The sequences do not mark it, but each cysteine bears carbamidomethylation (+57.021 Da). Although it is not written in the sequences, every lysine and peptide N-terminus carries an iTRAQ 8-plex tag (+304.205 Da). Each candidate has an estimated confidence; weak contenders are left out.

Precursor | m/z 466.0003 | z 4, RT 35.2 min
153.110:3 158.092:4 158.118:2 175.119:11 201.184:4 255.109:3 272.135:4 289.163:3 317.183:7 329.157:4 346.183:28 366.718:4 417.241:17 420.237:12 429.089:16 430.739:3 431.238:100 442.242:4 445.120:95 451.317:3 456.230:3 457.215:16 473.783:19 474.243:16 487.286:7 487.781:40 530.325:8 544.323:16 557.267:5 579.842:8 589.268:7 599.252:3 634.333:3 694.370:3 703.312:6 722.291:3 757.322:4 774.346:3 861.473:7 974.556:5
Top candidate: N(deam)GRVEIIANDQGNR
Est. probability: 99%
Modified residues: deamidation on N1; Elemental formula: C69[13C]7H129N26[15N]O27; Calculated monoisotopic mass: 1859.9756 Da; Precursor error: -1.9 ppm; Protein match: Endoplasmic reticulum chaperone BiP (Hspa5, P06761); Order not shown by the fragments: G2-R3
Fragment annotation:
ion	m/z
y1-NH3	158.092
y1	175.119
y2-NH3	272.135
y2	289.163
b3^2+	317.183
y3-NH3	329.157
y3	346.183
b4^2+	366.718
b1	420.237
b5^2+	431.238
internal GRVE	442.242
y4-H2O	456.230
y4-NH3	457.215
y4	474.243
b6^2+	487.781
b7^2+	544.323
b8^2+	579.842
y5	589.268
b10^2+	694.370
y6	703.312
y7-NH3	757.322
y7	774.346
b5	861.473
b6	974.556

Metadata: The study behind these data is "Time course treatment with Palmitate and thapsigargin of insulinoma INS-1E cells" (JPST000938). Sample organism: Rattus rattus. Cleavage enzyme: trypsin. Mass spectrometer: LTQ Orbitrap Velos. Fragmentation method: HCD.